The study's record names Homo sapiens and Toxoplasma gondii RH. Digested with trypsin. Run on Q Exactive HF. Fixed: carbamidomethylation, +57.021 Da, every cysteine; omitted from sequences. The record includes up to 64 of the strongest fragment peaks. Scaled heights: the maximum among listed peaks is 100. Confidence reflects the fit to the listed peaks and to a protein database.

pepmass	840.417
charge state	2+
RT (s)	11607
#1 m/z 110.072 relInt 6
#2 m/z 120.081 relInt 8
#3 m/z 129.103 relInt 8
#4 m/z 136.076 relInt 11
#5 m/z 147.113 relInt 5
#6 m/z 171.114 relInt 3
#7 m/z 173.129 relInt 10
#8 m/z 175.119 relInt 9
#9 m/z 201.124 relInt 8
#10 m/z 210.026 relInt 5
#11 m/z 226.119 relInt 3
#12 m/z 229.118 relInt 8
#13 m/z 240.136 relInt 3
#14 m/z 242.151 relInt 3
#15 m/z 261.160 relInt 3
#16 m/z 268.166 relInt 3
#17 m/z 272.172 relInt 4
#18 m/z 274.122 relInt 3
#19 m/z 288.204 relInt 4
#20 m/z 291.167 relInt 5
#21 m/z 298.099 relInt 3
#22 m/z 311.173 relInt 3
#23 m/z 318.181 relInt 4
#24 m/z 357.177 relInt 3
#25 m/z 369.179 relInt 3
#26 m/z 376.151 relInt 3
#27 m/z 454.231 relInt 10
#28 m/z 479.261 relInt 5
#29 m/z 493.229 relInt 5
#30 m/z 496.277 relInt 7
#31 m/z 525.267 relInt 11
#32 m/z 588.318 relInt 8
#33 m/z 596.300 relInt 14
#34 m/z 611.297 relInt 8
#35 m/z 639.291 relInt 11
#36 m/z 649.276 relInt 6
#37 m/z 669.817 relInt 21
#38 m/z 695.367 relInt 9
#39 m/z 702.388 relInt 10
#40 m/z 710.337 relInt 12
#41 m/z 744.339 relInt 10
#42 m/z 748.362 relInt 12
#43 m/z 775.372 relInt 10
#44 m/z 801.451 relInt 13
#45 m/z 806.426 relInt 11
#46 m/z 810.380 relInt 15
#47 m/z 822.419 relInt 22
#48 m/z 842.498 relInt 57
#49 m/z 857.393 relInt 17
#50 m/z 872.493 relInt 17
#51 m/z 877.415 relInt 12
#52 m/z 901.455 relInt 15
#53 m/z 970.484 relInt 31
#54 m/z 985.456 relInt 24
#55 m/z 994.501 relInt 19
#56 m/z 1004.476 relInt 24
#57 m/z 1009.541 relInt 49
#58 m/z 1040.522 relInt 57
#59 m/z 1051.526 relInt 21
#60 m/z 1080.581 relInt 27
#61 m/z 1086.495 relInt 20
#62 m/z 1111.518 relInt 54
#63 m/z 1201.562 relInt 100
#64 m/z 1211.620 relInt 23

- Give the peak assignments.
  y1 +K = 147.113; y3 +GS = 291.167; y4 +Y = 454.231; y5 +A = 525.267; y6 +A = 596.300; y7 +V = 695.367; y9 +FQ = 970.484; y11 +CA = 1201.562; y12²⁺ +H = 669.817; b2 +DL = 229.118; b4 +IH = 479.261; b5 +C = 639.291; b6 +A = 710.337; b7 +F = 857.393; b8 +Q = 985.456; b8²⁺ = 493.229; y1-H2O = 129.103; a2 = 201.124; a5 = 611.297; internal VAA = 242.151; imm(H) = 110.072; imm(F) = 120.081; imm(Y) = 136.076

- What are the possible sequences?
  - DLIHCAFQVAAYGSK [99%]

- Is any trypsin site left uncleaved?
  No site was missed.

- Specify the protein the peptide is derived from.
  SAG-related sequence protein SRS48Q (TGVEG_207015, V4YI91, Toxoplasma gondii), residues 220 to 234; the same sequence is also encoded elsewhere (other genes: 2).